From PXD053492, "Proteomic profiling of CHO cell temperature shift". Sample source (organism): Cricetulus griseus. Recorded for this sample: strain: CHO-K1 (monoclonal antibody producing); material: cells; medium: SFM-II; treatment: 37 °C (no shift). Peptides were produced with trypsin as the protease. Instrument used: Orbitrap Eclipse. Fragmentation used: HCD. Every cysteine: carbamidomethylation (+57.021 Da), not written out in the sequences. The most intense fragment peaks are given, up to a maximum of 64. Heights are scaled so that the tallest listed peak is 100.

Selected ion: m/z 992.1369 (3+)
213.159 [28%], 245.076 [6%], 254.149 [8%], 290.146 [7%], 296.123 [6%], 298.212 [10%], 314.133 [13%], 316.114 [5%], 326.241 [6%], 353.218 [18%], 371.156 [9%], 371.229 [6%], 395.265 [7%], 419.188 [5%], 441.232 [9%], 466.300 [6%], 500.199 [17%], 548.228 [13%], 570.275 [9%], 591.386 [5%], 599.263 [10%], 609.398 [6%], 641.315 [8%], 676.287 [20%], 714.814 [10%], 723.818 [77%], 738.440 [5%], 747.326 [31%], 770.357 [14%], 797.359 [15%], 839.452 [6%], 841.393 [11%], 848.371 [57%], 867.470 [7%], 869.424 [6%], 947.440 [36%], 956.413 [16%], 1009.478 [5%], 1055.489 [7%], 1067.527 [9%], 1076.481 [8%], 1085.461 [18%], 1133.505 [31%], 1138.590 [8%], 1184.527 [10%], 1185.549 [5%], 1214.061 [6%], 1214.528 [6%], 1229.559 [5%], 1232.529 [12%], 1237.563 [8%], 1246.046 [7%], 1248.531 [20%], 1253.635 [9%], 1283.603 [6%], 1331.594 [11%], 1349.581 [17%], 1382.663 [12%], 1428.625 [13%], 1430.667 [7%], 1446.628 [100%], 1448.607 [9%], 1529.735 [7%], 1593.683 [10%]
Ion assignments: 867.470: y7 | 1428.625: y12 | 714.814: y12²⁺ | 1246.046: y22²⁺ | 213.159: b2 | 326.241: b3 | 395.265: b4-H2O | 466.300: b5-H2O | 1349.581: b25-NH3²⁺
Matches:
  VIISAPSADAPMFVM(ox)GM(ox)NQDKYDNSLK, doubtful, 30%
  VIISAPSADAPM(ox)FVMGM(ox)NQDKYDNSLK, doubtful, 25%
The peaks do not settle the modification site.
Neutral mass: 2973.389 Da
Further peaks fit a co-eluting peptide: VVVPTIEEAEADEFPTDGEVTAQEEDR, charge 3, m/z 992.46; its peaks: 290.146: y2 | 298.212: b3 | 419.188: y3 | 548.228: y4 | 609.398: b6 | 676.287: y5 | 738.440: b7 | 747.326: y6 | 848.371: y7 | 947.440: y8 | 1076.481: y9 | 1133.505: y10 | 1138.590: b11 | 1248.531: y11 | 1382.663: b13 | 1446.628: y13 | 1529.735: b14 | 1593.683: y14